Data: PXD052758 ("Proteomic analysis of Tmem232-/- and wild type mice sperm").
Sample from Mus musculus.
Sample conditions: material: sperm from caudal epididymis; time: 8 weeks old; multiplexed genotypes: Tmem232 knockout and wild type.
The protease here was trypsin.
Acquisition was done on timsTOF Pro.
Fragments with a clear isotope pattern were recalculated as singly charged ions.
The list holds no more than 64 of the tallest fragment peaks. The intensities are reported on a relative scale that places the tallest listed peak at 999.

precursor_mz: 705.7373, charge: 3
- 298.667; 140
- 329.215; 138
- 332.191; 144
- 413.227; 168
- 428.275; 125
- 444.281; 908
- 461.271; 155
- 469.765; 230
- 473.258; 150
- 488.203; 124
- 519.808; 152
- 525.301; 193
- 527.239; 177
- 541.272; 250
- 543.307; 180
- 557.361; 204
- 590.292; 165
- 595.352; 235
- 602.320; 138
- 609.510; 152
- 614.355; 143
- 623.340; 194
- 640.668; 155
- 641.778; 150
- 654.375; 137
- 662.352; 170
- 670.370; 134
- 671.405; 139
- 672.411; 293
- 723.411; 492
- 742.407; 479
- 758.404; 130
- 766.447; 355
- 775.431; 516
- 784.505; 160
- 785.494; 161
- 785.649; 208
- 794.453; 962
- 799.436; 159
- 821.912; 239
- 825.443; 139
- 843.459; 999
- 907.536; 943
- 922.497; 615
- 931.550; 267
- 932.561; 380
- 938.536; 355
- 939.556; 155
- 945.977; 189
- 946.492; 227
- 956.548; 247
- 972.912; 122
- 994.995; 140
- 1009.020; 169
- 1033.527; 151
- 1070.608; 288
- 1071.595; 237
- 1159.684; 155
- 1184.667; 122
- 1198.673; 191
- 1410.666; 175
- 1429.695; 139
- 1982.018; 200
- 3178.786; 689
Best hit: KALETAQTIVEFLNLPISK 99%
Modifications: none
Theoretical neutral mass: 2114.1987 Da
Intensity explained: 32%
Bond coverage: 10 of 18
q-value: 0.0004
Protein: Pseudouridine-5'-phosphatase (Pudp, Q9D5U5)
Protein positions: 58-76
Neutral mass: 2114.190 Da
Assignments:
m/z 444.281: y4
m/z 557.361: y5 +L
m/z 671.405: y6 +N
m/z 784.505: y7 +L
m/z 931.550: y8 +F
m/z 1159.684: y10 +VE
m/z 543.307: b5
m/z 614.355: b6 +A
m/z 742.407: b7 +Q
m/z 843.459: b8 +T
m/z 956.548: b9 +I
m/z 1184.667: b11 +VE
m/z 329.215: y3-H2O
m/z 654.375: y6-NH3
m/z 525.301: b5-H2O
m/z 825.443: b8-H2O
m/z 413.227: b8-H2O++
m/z 938.536: b9-H2O
m/z 469.765: b9-H2O++